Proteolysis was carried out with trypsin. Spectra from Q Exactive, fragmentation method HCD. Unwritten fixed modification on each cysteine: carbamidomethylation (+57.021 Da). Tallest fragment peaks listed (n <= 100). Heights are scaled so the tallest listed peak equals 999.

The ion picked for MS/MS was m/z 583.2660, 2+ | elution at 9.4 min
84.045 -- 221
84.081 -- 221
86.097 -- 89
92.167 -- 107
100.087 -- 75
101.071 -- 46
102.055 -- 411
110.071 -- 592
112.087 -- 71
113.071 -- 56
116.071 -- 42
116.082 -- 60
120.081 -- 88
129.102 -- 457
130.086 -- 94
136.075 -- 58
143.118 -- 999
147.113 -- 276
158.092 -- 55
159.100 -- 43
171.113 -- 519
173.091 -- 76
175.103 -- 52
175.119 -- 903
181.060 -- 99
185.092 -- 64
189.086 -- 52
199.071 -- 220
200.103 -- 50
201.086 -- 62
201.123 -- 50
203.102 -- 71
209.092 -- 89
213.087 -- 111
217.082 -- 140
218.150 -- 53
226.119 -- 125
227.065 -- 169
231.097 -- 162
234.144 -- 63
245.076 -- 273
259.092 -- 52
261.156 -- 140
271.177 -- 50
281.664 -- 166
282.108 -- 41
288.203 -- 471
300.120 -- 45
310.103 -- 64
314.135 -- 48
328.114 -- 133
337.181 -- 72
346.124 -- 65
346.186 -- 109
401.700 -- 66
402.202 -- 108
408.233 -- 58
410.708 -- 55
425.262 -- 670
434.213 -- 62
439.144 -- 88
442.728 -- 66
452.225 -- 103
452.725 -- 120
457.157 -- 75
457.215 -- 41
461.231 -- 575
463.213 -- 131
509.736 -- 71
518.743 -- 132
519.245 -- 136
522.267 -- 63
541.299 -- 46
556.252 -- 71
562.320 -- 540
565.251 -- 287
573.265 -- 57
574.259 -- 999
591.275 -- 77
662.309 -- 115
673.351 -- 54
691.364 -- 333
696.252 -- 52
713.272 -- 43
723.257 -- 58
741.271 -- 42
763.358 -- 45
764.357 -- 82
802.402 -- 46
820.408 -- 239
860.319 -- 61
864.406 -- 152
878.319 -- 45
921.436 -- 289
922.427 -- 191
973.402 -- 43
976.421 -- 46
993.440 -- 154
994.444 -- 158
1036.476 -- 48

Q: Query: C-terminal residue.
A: Arginine, written R.

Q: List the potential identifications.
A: EDTEEHHLR (confidence 99%)

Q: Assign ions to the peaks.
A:
Imm-E-H2O	84.05
Imm-L/I	86.10
a1	102.06
Imm-H	110.07
Imm-R-NH3	112.09
y1-NH3	158.09
y1	175.12
int. TE-CO	203.10
int. TE-H2O	213.09
a2	217.08
b2-H2O	227.07
int. TE	231.10
b2	245.08
int. EE	259.09
y2-NH3	271.18
y4 2+	281.66
y2	288.20
b3-H2O	328.11
y5-H2O 2+	337.18
b3	346.12
y5 2+	346.19
y6-H2O 2+	401.70
y3-NH3	408.23
y6 2+	410.71
y3	425.26
y7-H2O 2+	452.23
b4-H2O	457.16
y7 2+	461.23
y8-H2O 2+	509.74
y8 2+	518.74
y8 2+ 13C	519.25
y4	562.32
parent-H2O 2+	574.26
y5-H2O	673.35
y5	691.36
a6	713.27
b6-H2O	723.26
b6	741.27
y6-H2O	802.40
y6	820.41
b7-H2O	860.32
b7	878.32
b8-H2O	973.40
y8	1036.48
Apparently also in the isolation window: AVETTAQSDNK (2+), giving y1 147.11, b2 171.11, y2 261.16, y4 463.21, y5 591.28, y6 662.31, y7 763.36, y8 864.41